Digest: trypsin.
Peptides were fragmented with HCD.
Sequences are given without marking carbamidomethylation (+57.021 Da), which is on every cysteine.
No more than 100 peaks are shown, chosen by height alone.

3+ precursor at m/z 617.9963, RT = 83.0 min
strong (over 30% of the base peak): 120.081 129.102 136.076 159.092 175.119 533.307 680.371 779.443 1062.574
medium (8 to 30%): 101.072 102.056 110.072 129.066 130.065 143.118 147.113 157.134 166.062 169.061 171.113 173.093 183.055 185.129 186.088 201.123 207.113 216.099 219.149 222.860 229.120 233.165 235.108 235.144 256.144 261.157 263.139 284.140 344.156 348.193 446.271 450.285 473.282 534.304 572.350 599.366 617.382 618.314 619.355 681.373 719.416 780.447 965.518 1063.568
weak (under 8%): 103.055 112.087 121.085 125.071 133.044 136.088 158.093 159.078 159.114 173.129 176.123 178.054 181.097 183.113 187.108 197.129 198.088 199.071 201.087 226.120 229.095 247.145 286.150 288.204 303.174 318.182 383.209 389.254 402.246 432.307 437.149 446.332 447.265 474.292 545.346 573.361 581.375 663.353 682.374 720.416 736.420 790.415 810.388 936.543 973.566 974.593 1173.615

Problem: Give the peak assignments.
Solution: imm. F at 120.081; imm. Y at 136.076; y(6) at 680.371; y(7) at 779.443; y(5) at 533.307; imm. W at 159.092; y(9) at 1062.574; y(1) at 175.119; b(2) at 185.129; a(2) at 157.134; imm. Q at 101.072; int. PW at 284.140; int. PW-CO at 256.144; b(3) at 348.193; int. YV-CO at 235.144; y(9) M+1 at 1063.568; y(6) M+1 at 681.373; y(4) at 446.271; int. SQ at 216.099; y(7) M+1 at 780.447; int. YV at 263.139; int. SQQ at 344.156; int. AY at 235.108; y(8) at 965.518; int. AY-CO at 207.113; int. VF-CO at 219.149; y(1)-NH3 at 158.093; int. VF at 247.145; b(7) at 790.415; int. VS at 187.108; int. SQ-H2O at 198.088; y(2) at 288.204; b(4) at 447.265; int. GT at 159.078; int. QP at 226.120; imm. F M+1 at 121.085; int. PWV at 383.209; y(1) M+1 at 176.123; y(6) M+2 at 682.374; y(6)-NH3 at 663.353; imm. R-NH3 at 112.087; y(10)-NH3 at 1173.615; int. VS-CO at 159.114; y(3) at 389.254

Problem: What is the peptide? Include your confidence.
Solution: IAYVSQQPWVFSGTLR (high)

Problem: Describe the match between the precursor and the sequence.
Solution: By calculation the m/z is 617.9966, which means an error of -0.5 ppm.